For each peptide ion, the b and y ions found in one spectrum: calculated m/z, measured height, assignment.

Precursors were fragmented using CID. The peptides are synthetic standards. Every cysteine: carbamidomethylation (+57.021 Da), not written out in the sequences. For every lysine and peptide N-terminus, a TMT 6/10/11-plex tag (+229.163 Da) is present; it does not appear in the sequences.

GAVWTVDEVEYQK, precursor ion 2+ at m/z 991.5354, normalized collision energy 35
(287.192;60) b1
(358.229;310) b2
(376.276;210) y1
(457.297;539) b3
(504.334;190) y2
(643.377;400) b4
(667.398;579) y3
(744.424;360) b5
(796.440;400) y4
(843.493;260) b6
(848.443;30) y12²⁺
(895.509;350) y5
(958.520;999) b7
(1024.551;799) y6
(1087.562;380) b8
(1139.578;609) y7
(1186.631;310) b9
(1238.647;380) y8
(1315.673;440) b10
(1339.694;569) y9
(1478.736;180) b11
(1525.774;679) y10
(1606.795;200) b12
(1624.842;230) y11
(1695.879;50) y12

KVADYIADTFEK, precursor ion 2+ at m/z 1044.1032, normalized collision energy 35
(376.276;150) y1
(505.318;80) y2
(574.858;10) b6²⁺
(587.428;240) b1
(610.376;10) b7²⁺
(652.387;70) y3
(667.890;60) b8²⁺
(686.497;120) b2
(718.414;30) b9²⁺
(753.434;789) y4
(757.534;90) b3
(856.469;30) b11²⁺
(868.461;110) y5
(872.561;999) b4
(939.498;150) y6
(1052.583;60) y7
(1148.708;130) b6
(1215.646;779) y8
(1219.745;100) b7
(1330.673;100) y9
(1334.772;789) b8
(1401.710;140) y10
(1435.820;30) b9
(1500.778;180) y11
(1582.888;40) b10
(1711.931;150) b11

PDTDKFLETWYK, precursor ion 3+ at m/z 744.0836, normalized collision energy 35
(376.276;200) y1
(442.250;320) b2
(508.295;50) b5²⁺
(539.339;270) y2
(543.298;20) b3
(581.829;150) b6²⁺
(638.371;170) b7²⁺
(658.325;509) b4
(702.892;400) b8²⁺
(725.418;200) y3
(753.416;140) b9²⁺
(786.963;999) y8²⁺
(826.466;320) y4
(844.477;40) y9²⁺
(846.456;160) b10²⁺
(895.000;609) y10²⁺
(927.988;70) b11²⁺
(952.514;50) y11²⁺
(955.509;140) y5
(1015.582;30) b5
(1068.593;80) y6
(1215.661;30) y7
(1404.777;10) b8

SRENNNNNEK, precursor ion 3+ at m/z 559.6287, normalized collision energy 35
(237.155;53) b2²⁺
(301.677;160) b3²⁺
(310.184;67) y3²⁺
(317.202;80) b1
(358.698;67) b4²⁺
(367.206;80) y4²⁺
(376.276;999) y1
(415.720;200) b5²⁺
(424.227;133) y5²⁺
(472.741;320) b6²⁺
(473.303;226) b2
(481.249;200) y6²⁺
(505.318;653) y2
(529.762;666) b7²⁺
(538.270;213) y7²⁺
(586.784;559) b8²⁺
(602.346;93) b3
(602.791;67) y8²⁺
(619.361;466) y3
(651.305;786) b9²⁺
(680.842;67) y9²⁺
(716.389;107) b4
(733.404;253) y4
(830.432;67) b5
(847.447;67) y5
(944.475;360) b6
(961.490;80) y6
(1058.518;67) b7
(1075.533;80) y7
(1172.561;27) b8

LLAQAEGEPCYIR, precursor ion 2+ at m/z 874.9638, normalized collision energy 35
(343.254;353) b1
(456.338;294) b2
(527.375;294) b3
(655.434;353) b4
(703.840;59) y12²⁺
(708.350;999) y5
(726.471;176) b5
(837.392;118) y6
(855.514;588) b6
(894.414;411) y7
(912.535;118) b7
(1023.456;235) y8
(1041.578;823) b8
(1094.494;353) y9
(1138.631;118) b9
(1222.552;235) y10
(1293.589;294) y11
(1406.673;235) y12
(1574.809;59) b12